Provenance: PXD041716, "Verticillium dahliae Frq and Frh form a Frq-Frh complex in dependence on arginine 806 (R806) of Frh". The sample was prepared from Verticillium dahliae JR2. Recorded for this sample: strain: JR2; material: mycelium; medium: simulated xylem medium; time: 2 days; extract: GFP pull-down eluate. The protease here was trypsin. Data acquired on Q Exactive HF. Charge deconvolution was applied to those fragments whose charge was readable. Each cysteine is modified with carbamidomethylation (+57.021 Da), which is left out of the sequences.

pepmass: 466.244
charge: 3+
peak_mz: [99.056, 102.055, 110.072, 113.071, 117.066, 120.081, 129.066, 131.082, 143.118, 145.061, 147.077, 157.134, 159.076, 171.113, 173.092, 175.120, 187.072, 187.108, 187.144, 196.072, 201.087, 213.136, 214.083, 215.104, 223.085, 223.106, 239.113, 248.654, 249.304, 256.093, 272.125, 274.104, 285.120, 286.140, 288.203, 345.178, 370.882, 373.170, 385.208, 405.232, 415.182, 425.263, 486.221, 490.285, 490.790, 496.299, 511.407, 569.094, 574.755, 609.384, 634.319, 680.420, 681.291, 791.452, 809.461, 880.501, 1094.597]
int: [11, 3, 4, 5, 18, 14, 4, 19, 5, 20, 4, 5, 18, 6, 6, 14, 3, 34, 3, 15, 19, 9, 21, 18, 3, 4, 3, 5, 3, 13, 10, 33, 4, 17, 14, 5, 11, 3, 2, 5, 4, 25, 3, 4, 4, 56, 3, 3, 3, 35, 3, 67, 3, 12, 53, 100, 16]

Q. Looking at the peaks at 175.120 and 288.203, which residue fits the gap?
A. The distance between the peaks is 113.083, which fits the residue mass of leucine or isoleucine (L/I), 113.084.

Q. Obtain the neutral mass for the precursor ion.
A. Applying (m/z − 1.00728) × 3 yields 1395.710 Da.

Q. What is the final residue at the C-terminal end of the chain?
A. R (arginine).

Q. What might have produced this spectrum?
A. GSSADVAEALAHLR, probability 99%

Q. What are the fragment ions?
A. {"imm E": 102.055, "imm H": 110.072, "a2": 117.066, "int. SA-CO": 131.082, "int. VA-CO": 143.118, "b2": 145.061, "int. SA": 159.076, "int. VA": 171.113, "int. AE-CO": 173.092, "y1": 175.120, "int. AD": 187.072, "int. DV-CO": 187.108, "int. AE": 201.087, "y3^2+": 213.136, "b3-H2O": 214.083, "int. DV": 215.104, "y4^2+": 248.654, "int. SAD-H2O": 256.093, "int. AEA": 272.125, "int. SAD": 274.104, "b4-H2O": 285.120, "int. ADV": 286.140, "y2": 288.203, "int. SADV": 373.170, "int. AEAL": 385.208, "y7^2+": 405.232, "int. DVAE": 415.182, "y3": 425.263, "y9^2+": 490.285, "y9^2+ M+1": 490.790, "y4": 496.299, "y5": 609.384, "y6": 680.420, "y7-H2O": 791.452, "y7": 809.461, "y8": 880.501, "y10": 1094.597}

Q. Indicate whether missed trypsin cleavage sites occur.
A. None present.

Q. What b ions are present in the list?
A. b2.

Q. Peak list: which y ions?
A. y1, y2, y3, y4, y5, y6, y7, y8, y9 and y10.

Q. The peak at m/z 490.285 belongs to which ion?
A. At m/z 490.285 the ion is y9^2+, which denotes the last 9 residues (VAEALAHLR), charge 2+.